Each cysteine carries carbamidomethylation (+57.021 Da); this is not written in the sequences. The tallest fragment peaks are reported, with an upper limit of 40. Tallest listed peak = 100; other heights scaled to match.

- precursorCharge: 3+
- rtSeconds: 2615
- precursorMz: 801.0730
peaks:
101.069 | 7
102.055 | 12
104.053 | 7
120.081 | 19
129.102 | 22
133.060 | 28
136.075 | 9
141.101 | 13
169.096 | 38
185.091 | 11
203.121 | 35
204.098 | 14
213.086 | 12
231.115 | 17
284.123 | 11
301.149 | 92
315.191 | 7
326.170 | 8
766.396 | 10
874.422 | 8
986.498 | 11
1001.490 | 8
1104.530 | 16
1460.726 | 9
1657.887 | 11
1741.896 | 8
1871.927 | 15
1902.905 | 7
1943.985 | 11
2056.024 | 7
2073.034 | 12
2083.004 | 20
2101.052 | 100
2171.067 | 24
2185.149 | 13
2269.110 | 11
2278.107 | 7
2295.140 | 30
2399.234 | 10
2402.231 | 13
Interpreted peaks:
101.069 → imm. Q
102.055 → imm. E
104.053 → imm. M
133.060 → y1+
141.101 → internal PA-CO
169.096 → internal PA
203.121 → a2+
204.098 → y2+
231.115 → b2+
284.123 → y3-NH3+
301.149 → y3+
1104.530 → b10+
1657.887 → b15+
2083.004 → y19-NH3+
2101.052 → b19+
2171.067 → y20+
Leading candidate: MVADTISRTEKQVVVEGQEPAN
ID confidence: 0.90
Mods: none | Calculated mass: 2400.1955 Da | Share of listed intensity explained: 62% | Bonds covered: 6 of 21 | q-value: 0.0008 | Protein's organism: Mus musculus | Residues whose order the peaks leave open: M1-V2, A3-E10, K11-V15, E16-E19

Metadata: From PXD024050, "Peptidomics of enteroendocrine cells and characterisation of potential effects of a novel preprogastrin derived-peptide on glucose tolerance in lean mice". Species sampled: Mus musculus. These peptides were analyzed without prior protease digestion. Analysis was carried out on Q Exactive.